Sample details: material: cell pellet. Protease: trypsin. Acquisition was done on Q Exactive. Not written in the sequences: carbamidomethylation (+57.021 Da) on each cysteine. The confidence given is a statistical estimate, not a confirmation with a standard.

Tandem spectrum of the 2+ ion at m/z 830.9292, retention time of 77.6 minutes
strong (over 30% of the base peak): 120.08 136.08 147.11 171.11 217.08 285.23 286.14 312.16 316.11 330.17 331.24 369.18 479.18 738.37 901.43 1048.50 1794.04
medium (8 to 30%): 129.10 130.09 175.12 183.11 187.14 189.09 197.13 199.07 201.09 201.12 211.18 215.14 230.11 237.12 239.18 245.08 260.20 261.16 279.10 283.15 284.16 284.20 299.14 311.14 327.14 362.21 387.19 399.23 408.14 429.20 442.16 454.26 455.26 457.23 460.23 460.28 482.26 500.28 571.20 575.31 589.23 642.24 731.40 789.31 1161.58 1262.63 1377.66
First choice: LGLDTLFYYDEALK (99%)
Elemental formula: C79H117N15O24; Intensity explained: 80%; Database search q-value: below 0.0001; Neutral mass: 1659.844 Da; Residues the ladder does not order: L1-G2
Labelled peaks:
immonium F 120.08
y1-H2O 129.10
y1-NH3 130.09
immonium Y 136.08
y1 147.11
b2 171.11
int(TL-CO) 187.14
int(DT-CO) 189.09
int(TL-H2O) 197.13
int(DT-H2O) 199.07
int(EA) 201.09
int(TL) 215.14
int(DT) 217.08
int(DE) 245.08
y2 260.20
int(LF) 261.16
int(YD) 279.10
int(FY-CO) 283.15
b3 284.20
int(GLD) 286.14
int(YY-CO) 299.14
int(FY) 311.14
int(LDT-H2O) 312.16
int(DEA) 316.11
int(YY) 327.14
int(LDT) 330.17
y3 331.24
int(TLF) 362.21
int(GLDT) 387.19
b4 399.23
int(YDE) 408.14
int(DEAL) 429.20
int(YYD) 442.16
y4 460.28
int(YDEA) 479.18
b5-H2O 482.26
b5 500.28
int(YYDE) 571.20
y5 575.31
int(FYYD) 589.23
y6 738.37
y7 901.43
y8 1048.50
y9 1161.58
y10 1262.63
y11 1377.66